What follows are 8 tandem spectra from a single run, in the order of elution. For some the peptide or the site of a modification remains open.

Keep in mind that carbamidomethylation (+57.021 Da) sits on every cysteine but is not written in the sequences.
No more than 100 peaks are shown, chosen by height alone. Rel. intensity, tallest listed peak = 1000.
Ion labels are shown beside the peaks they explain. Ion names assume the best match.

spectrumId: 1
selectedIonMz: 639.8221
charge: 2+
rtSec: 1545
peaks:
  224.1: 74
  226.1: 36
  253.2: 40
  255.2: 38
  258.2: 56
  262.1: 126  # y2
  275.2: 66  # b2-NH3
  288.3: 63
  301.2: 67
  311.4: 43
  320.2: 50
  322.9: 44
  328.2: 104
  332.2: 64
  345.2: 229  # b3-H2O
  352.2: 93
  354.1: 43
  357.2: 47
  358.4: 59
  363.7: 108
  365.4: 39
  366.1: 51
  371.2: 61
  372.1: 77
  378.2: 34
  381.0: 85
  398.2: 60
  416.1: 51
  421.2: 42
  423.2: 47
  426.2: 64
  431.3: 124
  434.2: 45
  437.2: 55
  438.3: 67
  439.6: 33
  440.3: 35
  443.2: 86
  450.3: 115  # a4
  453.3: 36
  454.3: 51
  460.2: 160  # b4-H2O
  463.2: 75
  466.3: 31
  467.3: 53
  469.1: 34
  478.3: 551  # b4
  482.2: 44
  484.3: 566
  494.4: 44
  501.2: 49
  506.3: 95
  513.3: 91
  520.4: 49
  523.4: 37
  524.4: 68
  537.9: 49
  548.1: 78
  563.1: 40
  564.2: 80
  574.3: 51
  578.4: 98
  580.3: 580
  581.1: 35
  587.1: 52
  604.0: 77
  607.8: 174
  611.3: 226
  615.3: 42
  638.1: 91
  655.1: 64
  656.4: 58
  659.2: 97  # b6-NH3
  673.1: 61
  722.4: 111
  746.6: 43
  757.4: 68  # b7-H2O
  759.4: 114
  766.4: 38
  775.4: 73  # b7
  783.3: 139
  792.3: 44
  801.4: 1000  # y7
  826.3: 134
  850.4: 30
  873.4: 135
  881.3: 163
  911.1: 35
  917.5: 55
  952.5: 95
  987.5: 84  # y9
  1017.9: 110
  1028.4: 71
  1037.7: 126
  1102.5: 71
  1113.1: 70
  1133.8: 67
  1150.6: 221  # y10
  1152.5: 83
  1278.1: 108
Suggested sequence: KYADPTVQNDK - low, 60%; or none of these - low, 40%

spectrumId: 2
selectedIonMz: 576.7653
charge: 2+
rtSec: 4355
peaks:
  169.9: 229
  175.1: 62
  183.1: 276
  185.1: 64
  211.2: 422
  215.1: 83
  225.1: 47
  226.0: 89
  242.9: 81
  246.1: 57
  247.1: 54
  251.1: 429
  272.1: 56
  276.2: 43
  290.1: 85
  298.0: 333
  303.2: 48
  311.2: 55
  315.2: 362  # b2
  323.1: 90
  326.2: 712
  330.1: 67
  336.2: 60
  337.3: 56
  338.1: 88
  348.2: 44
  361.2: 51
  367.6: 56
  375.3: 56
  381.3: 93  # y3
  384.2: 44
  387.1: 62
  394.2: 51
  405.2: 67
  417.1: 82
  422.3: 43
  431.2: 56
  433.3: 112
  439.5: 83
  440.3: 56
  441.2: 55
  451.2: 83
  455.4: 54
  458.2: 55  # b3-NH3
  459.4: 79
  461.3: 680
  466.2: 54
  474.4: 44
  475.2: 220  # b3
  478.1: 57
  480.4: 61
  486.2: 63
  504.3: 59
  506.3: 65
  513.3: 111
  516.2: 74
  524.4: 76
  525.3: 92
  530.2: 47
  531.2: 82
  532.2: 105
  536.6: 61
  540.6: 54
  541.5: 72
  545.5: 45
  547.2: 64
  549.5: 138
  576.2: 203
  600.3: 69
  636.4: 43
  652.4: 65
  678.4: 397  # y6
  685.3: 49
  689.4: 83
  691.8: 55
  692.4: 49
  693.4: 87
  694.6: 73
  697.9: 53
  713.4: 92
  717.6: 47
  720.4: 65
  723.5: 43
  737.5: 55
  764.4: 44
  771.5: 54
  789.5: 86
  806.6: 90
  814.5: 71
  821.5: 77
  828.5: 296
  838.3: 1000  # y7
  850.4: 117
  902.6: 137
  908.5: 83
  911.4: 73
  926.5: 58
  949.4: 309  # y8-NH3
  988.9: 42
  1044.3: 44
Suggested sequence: WQCPAEYAK - very low, 35%; or none of these - medium, 65%

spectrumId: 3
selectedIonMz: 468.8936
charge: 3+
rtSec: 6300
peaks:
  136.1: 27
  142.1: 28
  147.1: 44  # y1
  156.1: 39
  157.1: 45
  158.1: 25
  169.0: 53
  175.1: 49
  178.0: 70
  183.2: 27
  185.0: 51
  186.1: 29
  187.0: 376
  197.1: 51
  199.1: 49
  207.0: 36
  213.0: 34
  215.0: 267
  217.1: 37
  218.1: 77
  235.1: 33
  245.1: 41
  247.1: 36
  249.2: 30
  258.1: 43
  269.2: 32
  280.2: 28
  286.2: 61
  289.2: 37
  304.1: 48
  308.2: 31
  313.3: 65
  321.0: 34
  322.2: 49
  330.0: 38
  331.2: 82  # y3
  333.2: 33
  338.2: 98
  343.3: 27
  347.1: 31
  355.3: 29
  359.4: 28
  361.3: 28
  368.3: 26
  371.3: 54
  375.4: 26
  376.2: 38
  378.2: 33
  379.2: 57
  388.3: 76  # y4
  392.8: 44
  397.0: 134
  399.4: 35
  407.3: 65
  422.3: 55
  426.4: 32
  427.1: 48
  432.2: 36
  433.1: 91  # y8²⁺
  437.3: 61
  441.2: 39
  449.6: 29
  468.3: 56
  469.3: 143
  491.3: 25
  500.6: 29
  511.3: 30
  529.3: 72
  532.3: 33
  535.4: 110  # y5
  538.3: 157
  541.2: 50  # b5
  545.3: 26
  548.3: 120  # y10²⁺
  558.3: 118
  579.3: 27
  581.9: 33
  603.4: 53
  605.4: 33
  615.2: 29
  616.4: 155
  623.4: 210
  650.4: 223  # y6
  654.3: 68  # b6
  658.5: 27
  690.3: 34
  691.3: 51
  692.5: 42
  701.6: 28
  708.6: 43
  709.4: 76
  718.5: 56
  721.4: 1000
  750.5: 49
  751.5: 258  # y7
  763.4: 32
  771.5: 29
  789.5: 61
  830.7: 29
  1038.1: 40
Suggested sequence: DGHACLTDFGLAK - high, 99%
Residues the ladder does not order: D1-H3, A4-C5, L11-A12

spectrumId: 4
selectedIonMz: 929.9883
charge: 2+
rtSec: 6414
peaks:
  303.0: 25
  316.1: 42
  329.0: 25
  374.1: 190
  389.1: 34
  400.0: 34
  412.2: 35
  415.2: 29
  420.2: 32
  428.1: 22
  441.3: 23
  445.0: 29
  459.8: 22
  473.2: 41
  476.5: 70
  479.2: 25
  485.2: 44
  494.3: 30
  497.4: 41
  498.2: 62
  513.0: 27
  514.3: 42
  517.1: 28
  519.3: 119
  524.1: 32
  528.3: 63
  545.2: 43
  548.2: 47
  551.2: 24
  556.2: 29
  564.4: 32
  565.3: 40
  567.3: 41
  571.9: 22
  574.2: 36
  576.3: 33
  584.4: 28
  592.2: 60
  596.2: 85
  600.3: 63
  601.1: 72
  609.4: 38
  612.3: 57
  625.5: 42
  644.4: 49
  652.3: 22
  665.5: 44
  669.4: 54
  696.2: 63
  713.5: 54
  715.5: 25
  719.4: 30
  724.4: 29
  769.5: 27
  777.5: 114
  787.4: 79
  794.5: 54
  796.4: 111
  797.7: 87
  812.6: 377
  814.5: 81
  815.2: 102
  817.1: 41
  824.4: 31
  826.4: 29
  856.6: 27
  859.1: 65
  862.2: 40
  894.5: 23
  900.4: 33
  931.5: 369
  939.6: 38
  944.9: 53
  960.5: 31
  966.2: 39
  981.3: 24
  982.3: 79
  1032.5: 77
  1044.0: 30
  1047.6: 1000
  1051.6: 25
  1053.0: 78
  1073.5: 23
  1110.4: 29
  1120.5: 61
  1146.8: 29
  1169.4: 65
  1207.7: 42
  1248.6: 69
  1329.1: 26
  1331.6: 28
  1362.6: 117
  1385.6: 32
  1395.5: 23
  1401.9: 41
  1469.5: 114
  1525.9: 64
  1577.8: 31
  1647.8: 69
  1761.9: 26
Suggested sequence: unknown

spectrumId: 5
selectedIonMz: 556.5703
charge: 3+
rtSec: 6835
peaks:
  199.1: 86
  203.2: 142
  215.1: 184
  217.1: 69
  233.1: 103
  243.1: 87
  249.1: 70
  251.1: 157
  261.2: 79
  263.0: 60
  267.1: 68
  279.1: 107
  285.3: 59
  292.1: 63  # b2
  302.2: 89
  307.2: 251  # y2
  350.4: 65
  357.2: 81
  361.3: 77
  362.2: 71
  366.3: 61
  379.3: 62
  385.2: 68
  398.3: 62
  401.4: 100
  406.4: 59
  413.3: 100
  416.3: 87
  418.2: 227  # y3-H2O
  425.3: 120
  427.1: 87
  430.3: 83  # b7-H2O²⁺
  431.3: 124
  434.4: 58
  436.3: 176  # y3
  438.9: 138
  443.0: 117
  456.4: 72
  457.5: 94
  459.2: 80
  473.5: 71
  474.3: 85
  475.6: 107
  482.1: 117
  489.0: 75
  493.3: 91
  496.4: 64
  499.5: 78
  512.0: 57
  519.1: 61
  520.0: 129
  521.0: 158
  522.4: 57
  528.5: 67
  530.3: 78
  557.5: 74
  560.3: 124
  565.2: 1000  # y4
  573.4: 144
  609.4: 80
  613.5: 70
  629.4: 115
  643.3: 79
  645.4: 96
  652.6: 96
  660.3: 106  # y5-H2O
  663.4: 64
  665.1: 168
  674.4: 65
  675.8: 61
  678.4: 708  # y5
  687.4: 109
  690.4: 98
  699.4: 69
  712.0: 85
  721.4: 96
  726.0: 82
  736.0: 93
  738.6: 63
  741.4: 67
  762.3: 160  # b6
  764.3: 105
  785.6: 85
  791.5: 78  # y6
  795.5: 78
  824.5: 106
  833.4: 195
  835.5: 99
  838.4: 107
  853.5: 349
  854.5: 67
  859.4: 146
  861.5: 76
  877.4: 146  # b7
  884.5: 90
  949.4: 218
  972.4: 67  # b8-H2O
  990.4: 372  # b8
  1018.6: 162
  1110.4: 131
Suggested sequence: MCFHDADLLEECK - high, 99%
Residues the ladder does not order: M1-C2, F3-A6, C12-K13

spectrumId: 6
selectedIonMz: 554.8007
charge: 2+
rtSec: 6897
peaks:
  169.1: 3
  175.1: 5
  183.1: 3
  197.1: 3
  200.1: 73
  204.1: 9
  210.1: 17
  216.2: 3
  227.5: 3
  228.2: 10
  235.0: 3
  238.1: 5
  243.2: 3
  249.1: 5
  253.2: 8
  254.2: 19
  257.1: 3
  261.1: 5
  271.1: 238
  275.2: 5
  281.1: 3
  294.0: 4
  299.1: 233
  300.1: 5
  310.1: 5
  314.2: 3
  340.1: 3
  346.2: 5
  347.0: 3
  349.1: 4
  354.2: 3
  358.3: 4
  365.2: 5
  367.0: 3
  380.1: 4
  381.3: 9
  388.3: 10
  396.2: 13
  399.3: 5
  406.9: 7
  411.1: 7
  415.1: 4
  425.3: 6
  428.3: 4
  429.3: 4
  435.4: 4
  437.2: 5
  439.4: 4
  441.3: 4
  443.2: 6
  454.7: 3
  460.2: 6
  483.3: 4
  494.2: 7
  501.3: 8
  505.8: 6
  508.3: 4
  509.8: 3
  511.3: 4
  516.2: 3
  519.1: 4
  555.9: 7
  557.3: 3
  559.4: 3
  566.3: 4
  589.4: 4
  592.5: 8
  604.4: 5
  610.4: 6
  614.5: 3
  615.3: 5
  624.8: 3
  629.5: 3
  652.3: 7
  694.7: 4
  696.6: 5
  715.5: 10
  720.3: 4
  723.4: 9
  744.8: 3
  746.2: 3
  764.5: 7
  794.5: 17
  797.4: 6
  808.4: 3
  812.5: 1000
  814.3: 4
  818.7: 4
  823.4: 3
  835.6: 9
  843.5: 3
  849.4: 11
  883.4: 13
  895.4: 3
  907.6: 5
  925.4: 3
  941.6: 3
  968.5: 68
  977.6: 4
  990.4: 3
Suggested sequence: not identified

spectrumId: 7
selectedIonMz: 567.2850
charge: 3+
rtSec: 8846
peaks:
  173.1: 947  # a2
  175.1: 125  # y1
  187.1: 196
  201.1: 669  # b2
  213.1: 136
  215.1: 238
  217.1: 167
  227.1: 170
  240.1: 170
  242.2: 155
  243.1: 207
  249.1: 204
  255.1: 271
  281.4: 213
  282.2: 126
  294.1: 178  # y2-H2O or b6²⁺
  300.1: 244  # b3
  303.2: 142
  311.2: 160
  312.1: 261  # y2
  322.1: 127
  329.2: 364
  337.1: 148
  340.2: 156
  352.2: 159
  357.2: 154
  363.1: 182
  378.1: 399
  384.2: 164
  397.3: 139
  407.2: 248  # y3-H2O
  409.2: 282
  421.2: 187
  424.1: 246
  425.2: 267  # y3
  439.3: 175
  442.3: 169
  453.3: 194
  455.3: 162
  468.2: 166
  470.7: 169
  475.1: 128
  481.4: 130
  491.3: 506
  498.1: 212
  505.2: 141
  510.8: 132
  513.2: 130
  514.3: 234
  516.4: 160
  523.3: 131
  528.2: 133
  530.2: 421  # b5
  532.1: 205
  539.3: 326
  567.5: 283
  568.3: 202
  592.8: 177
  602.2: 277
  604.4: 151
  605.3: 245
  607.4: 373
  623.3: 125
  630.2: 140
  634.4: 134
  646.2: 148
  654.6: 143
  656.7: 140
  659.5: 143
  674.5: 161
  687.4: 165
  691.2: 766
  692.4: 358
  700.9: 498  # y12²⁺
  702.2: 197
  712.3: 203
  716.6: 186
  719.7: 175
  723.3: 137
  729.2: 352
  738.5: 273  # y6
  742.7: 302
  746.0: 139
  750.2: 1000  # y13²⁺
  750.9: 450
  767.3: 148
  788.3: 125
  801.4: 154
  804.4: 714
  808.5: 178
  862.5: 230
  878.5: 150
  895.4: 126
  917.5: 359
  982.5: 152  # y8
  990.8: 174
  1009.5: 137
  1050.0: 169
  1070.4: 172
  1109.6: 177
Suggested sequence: SLVTEGMDEEAILHR - low, 60%; or none of these - low, 40%

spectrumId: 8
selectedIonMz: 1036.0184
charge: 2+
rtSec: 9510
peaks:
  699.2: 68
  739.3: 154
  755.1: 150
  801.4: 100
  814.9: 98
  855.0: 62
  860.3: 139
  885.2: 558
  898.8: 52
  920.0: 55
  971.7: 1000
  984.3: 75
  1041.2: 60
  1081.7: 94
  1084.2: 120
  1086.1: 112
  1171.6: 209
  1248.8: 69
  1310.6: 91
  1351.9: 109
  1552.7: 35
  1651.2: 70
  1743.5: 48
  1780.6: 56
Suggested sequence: no confident match

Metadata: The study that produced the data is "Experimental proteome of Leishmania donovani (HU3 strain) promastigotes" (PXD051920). Sample from Leishmania donovani. Mid-log promastigotes lysed in SDS/urea buffer; S-Trap trypsin digestion or short-run SDS-PAGE in-gel digestion with trypsin or chymotrypsin; C18 desalting; nanoLC (180 min gradient, C18) on LTQ-Orbitrap Velos Pro, top-20 DDA with dynamic exclusion. Sample conditions: strain: HU3; material: promastigote cells; time: mid-logarithmic growth phase; medium: RPMI with 10% fetal bovine serum and hemin. Digestion of the proteins employed trypsin. MS used: LTQ Orbitrap Velos. MS2 resolution: low (0.5 m/z tolerance).